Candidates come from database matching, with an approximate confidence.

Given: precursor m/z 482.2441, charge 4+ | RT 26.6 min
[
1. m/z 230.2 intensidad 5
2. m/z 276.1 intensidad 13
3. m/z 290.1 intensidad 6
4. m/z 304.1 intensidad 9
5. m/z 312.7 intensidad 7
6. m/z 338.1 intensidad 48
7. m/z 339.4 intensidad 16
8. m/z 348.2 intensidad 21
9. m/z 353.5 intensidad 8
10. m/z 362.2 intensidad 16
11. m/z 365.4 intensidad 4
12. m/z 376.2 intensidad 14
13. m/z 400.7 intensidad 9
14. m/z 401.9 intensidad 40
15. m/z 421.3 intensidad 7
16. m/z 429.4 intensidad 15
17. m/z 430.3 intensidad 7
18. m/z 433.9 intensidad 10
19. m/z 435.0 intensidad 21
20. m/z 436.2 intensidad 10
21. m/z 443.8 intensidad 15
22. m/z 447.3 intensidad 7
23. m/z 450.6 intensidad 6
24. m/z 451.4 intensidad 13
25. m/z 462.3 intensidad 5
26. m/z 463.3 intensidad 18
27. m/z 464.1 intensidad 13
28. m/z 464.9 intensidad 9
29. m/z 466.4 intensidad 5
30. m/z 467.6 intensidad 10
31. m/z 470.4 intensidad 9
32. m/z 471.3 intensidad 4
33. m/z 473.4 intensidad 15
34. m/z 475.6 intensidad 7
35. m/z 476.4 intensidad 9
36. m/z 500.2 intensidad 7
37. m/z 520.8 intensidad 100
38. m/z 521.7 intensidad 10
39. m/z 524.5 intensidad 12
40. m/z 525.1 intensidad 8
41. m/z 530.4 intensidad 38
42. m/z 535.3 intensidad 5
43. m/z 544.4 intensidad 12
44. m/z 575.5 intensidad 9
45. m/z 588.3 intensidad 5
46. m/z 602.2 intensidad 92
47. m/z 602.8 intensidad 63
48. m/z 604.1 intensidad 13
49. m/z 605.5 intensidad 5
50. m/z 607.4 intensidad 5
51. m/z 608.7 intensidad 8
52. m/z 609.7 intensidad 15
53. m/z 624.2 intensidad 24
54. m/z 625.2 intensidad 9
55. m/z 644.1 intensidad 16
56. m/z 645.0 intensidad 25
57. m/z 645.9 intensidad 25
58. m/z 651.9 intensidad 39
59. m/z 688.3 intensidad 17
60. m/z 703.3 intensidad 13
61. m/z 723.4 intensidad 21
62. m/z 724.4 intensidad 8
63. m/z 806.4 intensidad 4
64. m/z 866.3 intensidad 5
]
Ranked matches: {"VTHTGQVYDDK(+229.16)DYR": "99%"}
Modifications: a TMT 6/10/11-plex tag on K11
Formula: C81[13C]4H129N22[15N]O28
Calculated monoisotopic mass: 1924.9482 Da
Precursor mass error: -0.5 ppm
Share of listed intensity explained: 46%
Bond coverage: 4 of 13
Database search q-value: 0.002
Protein: NADH dehydrogenase [ubiquinone] iron-sulfur protein 6, mitochondrial (NDUFS6, O75380)
Residues: 39-52
Organism: Homo sapiens
Neutral mass: 1924.947 Da
Residues the ladder does not order: V1-Q6, D10-R14
Ion assignments: 312.7 = b6^2; 338.1 = y2 or b3; 362.2 = b7^2; 401.9 = y7^3; 421.3 = b4-H2O; 443.8 = b8^2; 463.3 = y5^2; 520.8 = y6^2; 530.4 = y11^3 or b12^3; 602.2 = y7^2; 624.2 = b6; 625.2 = b6 13C; 651.9 = y8^2; 723.4 = b7; 724.4 = b7 13C

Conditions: In terms of species, the sample is from Homo sapiens. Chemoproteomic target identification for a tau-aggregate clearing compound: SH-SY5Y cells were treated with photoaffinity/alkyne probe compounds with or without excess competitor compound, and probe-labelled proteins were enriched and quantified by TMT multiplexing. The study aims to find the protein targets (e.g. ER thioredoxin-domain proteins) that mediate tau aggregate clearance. Conditions of this sample: strain: SH-SY5Y; material: cell lysate; extract: streptavidin enrichment of probe-labelled proteins. The proteins had been digested by trypsin. MS2 spectra: CID, acquired on Orbitrap Fusion Lumos. Low-resolution MS/MS; allow 0.5 m/z on fragment masses.